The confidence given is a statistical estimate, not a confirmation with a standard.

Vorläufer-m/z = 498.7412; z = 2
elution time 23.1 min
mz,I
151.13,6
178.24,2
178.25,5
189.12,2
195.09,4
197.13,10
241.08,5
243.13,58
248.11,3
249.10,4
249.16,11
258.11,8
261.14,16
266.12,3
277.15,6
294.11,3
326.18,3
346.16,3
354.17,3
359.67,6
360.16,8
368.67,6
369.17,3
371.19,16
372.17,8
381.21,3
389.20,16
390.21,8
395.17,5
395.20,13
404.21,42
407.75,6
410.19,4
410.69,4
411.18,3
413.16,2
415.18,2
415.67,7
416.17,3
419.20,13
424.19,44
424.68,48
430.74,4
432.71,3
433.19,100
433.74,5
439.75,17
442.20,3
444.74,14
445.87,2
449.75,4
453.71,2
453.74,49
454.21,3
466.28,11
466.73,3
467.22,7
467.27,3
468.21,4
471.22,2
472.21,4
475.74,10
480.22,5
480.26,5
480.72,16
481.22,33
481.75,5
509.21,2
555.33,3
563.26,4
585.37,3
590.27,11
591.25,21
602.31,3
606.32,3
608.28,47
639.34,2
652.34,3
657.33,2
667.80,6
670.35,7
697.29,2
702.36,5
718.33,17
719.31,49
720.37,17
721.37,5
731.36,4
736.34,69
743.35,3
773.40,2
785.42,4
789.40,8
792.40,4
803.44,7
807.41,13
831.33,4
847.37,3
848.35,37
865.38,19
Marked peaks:
ion	m/z
y2-18	243.13
b2-18	248.11
b2-17	249.10
QE internal	258.11
y2	261.14
b2	266.12
b7-18^2	359.67
b7-17^2	360.16
b7^2	368.67
y3-18	371.19
y3-17	372.17
y3	389.20
b3	395.17
b8-18^2	424.19
b8-17^2	424.68
b8^2	433.19
b5	509.21
b6-18	590.27
b6-17	591.25
y6	602.31
b6	608.28
b7-18	718.33
b7-17	719.31
y7	731.36
b7	736.34
b8-18	847.37
b8-17	848.35
b8	865.38
Assignment: QHEGGVQEL, probability 99%
Modified residues: none; Formula: C41H65N13O16; Theoretical neutral mass: 995.4672 Da; Matched intensity: 56%; Backbone bonds with an ion: 6 of 8; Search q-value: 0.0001; Source protein: Nuclear migration protein nudC (NUDC, Q9Y266); Protein positions: 20-28; Neutral mass: 995.468 Da

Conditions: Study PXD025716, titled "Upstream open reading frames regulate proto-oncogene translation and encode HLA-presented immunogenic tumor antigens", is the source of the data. Organism: Homo sapiens. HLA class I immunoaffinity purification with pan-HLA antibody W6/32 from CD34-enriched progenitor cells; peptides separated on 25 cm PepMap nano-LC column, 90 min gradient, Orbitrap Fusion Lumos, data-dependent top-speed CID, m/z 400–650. Conditions of this sample: material: CD34-enriched hematopoietic progenitor cells from mobilized blood; clinical group: benign (no hematological malignancy); extract: HLA class I peptides (W6/32 immunoaffinity); method: nano-LC-MS/MS, Orbitrap Fusion Lumos, CID, positive. A protease was not used on the sample before the peptides were measured. Fragmentation type: CID.